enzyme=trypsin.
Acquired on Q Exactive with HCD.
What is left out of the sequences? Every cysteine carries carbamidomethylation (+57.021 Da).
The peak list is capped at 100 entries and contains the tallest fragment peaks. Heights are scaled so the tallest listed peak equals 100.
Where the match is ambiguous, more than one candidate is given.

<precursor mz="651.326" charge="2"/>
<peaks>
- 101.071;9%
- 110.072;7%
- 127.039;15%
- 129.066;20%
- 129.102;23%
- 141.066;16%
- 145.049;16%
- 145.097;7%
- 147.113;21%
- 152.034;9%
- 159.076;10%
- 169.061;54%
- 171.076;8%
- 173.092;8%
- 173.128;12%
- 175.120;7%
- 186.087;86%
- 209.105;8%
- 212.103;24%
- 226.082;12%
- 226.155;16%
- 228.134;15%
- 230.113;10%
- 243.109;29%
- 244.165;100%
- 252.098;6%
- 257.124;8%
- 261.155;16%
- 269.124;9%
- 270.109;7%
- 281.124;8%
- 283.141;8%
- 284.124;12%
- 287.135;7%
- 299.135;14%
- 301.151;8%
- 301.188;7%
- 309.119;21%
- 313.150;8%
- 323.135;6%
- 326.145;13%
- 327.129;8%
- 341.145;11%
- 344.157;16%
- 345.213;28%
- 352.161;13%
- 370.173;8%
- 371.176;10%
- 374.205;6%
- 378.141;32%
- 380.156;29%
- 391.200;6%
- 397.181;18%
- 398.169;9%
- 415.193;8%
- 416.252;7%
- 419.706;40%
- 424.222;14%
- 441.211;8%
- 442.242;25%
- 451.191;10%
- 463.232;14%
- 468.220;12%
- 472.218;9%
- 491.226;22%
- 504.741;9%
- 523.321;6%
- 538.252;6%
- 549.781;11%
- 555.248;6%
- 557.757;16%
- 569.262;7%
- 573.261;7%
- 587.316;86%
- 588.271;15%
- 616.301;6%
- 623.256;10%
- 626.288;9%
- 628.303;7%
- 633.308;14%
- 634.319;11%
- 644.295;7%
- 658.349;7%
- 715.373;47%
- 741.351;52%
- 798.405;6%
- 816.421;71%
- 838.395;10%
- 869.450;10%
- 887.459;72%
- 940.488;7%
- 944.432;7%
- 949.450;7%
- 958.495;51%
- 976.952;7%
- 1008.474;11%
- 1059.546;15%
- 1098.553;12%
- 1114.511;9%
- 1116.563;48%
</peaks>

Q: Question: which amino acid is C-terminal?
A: Lysine, i.e. K.

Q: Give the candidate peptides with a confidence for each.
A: GQGTAATGNQATPK
Est. probability: 99%

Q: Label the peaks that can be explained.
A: [(101.07, "immonium Q"), (129.10, "y1-H2O+"), (141.07, "int(GT-H2O)"), (145.10, "int(TA-CO)"), (147.11, "y1+"), (159.08, "int(GT)"), (169.06, "b2-NH3+"), (173.09, "int(TA)"), (186.09, "b2+"), (212.10, "int(GTA-H2O)"), (226.08, "b3-NH3+"), (226.16, "y2-H2O+"), (230.11, "int(GTA)"), (243.11, "b3+"), (244.17, "y2+"), (269.12, "int(QGT-H2O)"), (283.14, "int(QAT-H2O)"), (287.14, "int(QGT)"), (301.15, "int(QAT)"), (326.15, "b4-H2O+"), (327.13, "b4-NH3+"), (344.16, "b4+"), (345.21, "y3+"), (397.18, "b5-H2O+"), (398.17, "b5-NH3+"), (415.19, "b5+"), (416.25, "y4+"), (468.22, "b6-H2O+"), (549.78, "y12-H2O++"), (569.26, "b7-H2O+"), (616.30, "a8+"), (626.29, "b8-H2O+"), (644.30, "b8+"), (658.35, "y6+"), (715.37, "y7+"), (798.41, "y8-H2O+"), (816.42, "y8+"), (869.45, "y9-H2O+"), (887.46, "y9+"), (940.49, "y10-H2O+"), (958.50, "y10+"), (1059.55, "y11+"), (1098.55, "y12-H2O+"), (1116.56, "y12+")]

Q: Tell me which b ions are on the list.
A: b2, b3, b4, b5 and b8.

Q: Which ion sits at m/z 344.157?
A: Peak at m/z 344.157, assigned b4+: the first 4 residues (GQGT), charge 1+.

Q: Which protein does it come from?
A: FK506-binding protein 15 (FKBP15, Q5T1M5, Homo sapiens), residues 50 to 63.

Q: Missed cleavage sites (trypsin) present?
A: None were missed.